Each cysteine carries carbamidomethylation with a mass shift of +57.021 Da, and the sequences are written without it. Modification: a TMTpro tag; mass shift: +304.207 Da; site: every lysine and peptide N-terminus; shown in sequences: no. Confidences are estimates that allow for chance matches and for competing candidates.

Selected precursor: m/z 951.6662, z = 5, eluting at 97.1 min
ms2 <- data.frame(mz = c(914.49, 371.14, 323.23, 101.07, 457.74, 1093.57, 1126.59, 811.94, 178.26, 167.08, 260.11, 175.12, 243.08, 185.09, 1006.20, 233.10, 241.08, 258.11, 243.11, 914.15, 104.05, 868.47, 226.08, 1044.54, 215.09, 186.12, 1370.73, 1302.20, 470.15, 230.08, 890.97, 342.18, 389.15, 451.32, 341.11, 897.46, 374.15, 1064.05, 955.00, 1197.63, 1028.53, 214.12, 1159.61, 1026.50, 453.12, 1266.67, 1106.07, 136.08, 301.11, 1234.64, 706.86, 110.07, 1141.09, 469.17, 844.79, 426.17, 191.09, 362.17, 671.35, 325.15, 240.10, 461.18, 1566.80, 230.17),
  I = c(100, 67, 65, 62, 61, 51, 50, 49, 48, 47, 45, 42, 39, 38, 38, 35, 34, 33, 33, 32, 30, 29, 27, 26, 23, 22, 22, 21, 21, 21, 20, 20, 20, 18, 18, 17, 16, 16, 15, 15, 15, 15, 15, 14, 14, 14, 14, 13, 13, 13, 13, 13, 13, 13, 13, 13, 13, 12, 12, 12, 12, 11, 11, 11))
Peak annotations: y1 +R 175.12; y8 914.49; y8++ 457.74; y12++ 671.35; y13++ +A 706.86; y15++ +PL 811.94; y17++ +GT 890.97; y18++ +Q 955.00; y19++ +F 1028.53; y20++ +A 1064.05; y8-NH3 897.46; y9-NH3 1026.50; y22-H2O++ 1141.09; int(NDA) 301.11; int(QNV) 342.18; int(VFD) 362.17; int(MQE-H2O) 371.14; int(MQN) 374.15; int(MQE) 389.15; int(FDY) 426.17; int(SMQN) 461.18; Imm-Q 101.07; Imm-M 104.05; Imm-H 110.07; Imm-Y 136.08
Best match: EMQENDASMQNVVFDYLHATAFQGTPLAQAVEGPSENVRR - possible
Measured neutral mass: 4753.295 Da

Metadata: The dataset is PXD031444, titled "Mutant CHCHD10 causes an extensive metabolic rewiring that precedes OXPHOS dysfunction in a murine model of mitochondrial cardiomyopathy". Species: Mus musculus. Recorded for this sample: material: heart. Proteolysis: trypsin. MS instrument: Orbitrap Fusion Lumos | fragmentation: HCD.